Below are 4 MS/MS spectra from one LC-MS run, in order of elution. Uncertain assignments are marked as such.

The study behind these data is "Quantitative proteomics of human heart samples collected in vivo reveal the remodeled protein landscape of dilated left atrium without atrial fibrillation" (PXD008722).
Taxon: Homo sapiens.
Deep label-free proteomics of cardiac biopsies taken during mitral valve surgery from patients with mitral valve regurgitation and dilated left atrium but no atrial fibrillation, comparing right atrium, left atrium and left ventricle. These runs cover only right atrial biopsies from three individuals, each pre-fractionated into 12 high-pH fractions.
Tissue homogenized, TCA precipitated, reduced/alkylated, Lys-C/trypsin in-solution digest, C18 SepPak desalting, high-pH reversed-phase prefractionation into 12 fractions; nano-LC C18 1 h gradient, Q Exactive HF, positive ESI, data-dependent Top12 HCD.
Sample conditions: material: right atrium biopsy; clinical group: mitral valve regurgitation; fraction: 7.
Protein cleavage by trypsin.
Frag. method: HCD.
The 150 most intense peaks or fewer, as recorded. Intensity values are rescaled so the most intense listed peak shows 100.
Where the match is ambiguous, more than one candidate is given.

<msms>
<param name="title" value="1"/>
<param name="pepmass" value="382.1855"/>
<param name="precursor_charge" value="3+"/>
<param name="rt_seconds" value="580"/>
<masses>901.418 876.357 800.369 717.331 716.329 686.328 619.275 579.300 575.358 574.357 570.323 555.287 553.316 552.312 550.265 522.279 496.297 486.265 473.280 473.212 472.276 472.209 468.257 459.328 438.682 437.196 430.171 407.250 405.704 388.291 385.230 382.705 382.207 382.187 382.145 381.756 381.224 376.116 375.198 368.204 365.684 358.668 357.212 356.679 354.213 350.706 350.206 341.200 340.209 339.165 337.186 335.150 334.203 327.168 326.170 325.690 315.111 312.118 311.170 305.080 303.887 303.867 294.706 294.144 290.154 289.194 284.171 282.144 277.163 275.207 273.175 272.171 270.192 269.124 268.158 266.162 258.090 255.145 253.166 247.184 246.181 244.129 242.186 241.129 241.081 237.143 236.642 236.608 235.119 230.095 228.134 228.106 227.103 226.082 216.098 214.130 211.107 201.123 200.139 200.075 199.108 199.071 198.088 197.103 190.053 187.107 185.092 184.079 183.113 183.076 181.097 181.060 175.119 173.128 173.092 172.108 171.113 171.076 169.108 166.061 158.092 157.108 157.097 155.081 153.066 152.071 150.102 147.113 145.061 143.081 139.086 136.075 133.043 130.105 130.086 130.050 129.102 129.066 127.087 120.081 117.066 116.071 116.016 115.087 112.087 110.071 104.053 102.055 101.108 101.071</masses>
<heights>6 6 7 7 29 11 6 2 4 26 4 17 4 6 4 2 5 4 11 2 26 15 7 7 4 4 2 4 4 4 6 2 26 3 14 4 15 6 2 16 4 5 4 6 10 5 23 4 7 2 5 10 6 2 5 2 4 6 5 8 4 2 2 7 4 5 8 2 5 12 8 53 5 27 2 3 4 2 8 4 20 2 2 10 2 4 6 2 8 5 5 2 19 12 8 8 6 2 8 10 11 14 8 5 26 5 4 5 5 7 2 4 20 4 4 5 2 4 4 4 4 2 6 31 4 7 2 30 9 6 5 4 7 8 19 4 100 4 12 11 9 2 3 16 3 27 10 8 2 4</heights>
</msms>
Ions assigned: 101.108 = imm(K), 104.053 = imm(M), 110.071 = imm(H), 117.066 = a2, 129.102 = y1-H2O, 130.086 = y1-NH3, 130.105 = y1-H2O isotope, 145.061 = b2, 147.113 = y1, 244.129 = b3, 266.162 = y2-H2O, 284.171 = y2, 327.168 = b4-H2O, 382.187 = precursor(3+), 468.257 = y4, 555.287 = y5, 686.328 = y6, 800.369 = y7, 901.418 = y8
Candidate: SGVTNMSSPHK [confident, 99%]
PTMs: none; Share of listed intensity explained: 22%; Bonds covered: 8 of 10; Species: Homo sapiens; Stretches of unproven order: S1-G2, S8-P9

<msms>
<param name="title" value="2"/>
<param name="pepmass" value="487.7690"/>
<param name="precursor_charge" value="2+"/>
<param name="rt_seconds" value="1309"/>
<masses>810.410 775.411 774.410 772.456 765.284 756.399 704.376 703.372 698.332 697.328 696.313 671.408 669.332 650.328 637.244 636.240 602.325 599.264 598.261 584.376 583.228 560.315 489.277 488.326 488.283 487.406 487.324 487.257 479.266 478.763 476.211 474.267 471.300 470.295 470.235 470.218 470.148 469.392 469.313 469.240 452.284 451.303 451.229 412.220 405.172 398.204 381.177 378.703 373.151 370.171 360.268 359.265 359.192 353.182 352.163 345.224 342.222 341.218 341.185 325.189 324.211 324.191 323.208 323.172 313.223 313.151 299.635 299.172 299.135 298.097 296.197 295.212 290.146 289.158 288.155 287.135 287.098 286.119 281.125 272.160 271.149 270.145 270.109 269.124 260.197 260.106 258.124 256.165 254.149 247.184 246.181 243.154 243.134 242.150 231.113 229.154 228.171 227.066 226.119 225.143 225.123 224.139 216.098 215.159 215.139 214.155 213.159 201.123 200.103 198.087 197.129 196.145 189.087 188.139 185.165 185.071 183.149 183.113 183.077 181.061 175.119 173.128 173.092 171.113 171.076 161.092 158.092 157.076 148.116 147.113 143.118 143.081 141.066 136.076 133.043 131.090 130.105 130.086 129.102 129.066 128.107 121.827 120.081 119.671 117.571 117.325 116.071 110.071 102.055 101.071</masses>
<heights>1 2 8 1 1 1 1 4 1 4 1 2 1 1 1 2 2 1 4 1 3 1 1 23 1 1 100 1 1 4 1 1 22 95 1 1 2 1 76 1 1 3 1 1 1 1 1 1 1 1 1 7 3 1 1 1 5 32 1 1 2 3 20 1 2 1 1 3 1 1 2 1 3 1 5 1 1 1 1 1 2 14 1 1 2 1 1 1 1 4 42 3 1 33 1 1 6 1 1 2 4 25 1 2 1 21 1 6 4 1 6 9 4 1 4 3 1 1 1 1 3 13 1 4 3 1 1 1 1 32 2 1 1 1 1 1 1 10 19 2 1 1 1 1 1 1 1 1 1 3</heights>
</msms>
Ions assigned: 101.071 = imm(Q), 102.055 = imm(E), 158.092 = y1-NH3, 173.128 = a2, 175.119 = y1, 183.113 = b2-H2O, 201.123 = b2, 254.149 = b3-H2O, 272.160 = b3, 345.224 = y3, 378.703 = y7-H2O(2+), 474.267 = y4, 478.763 = precursor-H2O(2+), 479.266 = precursor-H2O(2+) isotope, 602.325 = y5, 703.372 = y6, 704.376 = y6 isotope, 756.399 = y7-H2O, 774.410 = y7, 775.411 = y7 isotope
Candidate: SLATQELGR [tentative, 60%]

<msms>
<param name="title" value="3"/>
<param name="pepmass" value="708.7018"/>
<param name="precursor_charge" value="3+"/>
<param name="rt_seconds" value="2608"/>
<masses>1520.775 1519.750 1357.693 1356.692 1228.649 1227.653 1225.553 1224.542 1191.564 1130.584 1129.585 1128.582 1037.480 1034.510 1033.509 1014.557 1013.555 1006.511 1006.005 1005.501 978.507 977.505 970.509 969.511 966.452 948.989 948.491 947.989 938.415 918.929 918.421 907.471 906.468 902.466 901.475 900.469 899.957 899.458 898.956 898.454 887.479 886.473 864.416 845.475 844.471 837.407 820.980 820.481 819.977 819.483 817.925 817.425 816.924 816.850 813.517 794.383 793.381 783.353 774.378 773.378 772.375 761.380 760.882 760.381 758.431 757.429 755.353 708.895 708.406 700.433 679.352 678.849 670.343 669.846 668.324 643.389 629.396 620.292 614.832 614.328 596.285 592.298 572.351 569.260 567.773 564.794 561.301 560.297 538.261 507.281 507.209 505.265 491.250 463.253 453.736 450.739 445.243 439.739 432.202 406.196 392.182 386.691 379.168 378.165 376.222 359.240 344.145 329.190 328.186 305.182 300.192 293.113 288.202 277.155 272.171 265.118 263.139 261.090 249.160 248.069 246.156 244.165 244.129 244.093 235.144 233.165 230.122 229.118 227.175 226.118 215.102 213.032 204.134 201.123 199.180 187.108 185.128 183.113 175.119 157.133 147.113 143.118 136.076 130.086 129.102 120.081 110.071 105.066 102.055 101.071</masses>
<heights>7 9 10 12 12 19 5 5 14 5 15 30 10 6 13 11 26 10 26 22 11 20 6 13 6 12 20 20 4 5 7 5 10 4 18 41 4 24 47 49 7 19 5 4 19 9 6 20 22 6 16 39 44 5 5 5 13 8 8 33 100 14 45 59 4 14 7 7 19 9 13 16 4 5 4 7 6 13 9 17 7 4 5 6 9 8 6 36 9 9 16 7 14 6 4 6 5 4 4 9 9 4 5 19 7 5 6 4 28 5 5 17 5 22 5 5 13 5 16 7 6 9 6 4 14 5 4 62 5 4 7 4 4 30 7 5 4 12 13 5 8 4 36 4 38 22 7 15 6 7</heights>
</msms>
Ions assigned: none made
Candidate: no peptide assigned

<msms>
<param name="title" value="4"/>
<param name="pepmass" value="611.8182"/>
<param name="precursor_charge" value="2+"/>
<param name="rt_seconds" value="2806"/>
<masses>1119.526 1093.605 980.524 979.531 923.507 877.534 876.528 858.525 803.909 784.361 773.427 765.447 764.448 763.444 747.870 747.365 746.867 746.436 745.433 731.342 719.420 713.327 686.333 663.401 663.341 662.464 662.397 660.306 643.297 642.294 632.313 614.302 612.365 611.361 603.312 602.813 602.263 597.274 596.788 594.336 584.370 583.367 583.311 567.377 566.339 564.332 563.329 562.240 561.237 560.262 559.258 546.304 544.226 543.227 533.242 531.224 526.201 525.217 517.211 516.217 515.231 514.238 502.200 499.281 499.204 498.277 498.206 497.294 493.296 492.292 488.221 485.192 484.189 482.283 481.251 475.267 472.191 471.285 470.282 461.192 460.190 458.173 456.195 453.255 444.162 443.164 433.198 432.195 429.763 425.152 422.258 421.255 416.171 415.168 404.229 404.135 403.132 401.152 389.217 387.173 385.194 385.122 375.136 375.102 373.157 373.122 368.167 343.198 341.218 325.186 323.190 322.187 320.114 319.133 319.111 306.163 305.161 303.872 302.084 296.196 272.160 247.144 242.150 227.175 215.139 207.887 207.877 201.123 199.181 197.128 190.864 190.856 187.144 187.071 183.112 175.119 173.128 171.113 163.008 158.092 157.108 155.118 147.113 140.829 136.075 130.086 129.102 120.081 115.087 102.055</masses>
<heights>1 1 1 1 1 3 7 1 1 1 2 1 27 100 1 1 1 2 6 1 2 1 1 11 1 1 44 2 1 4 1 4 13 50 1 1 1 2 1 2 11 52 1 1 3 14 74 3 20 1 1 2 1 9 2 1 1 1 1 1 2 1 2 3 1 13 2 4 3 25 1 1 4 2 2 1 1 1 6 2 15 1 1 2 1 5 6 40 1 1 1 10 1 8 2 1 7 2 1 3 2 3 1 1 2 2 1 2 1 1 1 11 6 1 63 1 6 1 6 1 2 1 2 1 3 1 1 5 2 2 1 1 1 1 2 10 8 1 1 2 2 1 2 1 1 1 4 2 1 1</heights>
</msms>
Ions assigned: none made
Candidate: unassigned